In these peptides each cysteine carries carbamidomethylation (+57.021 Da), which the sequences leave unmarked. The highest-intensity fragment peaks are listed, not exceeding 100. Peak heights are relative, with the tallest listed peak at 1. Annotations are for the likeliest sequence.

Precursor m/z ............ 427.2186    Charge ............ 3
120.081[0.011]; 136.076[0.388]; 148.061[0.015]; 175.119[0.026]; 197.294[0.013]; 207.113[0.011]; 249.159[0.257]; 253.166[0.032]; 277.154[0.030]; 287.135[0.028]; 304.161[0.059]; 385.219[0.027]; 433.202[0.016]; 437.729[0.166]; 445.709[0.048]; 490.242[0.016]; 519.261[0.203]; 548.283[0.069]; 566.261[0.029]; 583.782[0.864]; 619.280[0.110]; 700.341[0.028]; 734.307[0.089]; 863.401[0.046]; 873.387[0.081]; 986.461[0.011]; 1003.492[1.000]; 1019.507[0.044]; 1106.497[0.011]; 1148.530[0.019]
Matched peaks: 148.06: y1 +E; 304.16: y2 +R; 433.20: y3 +E; 619.28: y4 +W; 734.31: y5 +D; 445.71: y6++ +R; 1003.49: y7 +I; 583.78: y8++ +Y; 277.15: b2 +LY; 287.14: y2-NH3; 873.39: y6-NH3; 986.46: y7-NH3; 249.16: a2; 385.22: int(IRD); 548.28: int(YIRD); 136.08: immonium Y
Sequences that fit:
1. LYIRDWERE	99%
PTMs: none
Cleavages seen: 8 of 8
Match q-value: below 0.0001
Taxon: Sordaria macrospora
Observed mass: 1278.634 Da
Order not fixed by the main ion series: none

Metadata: Sample: Sordaria macrospora. Conditions of this sample: strain: R19027 (wild type); genotype: wild type; genome: PRJNA391581; material: mycelium; time: 7 days; medium: BMM liquid medium; method: trypsin digestion, pH 8. The enzyme used for digestion was trypsin.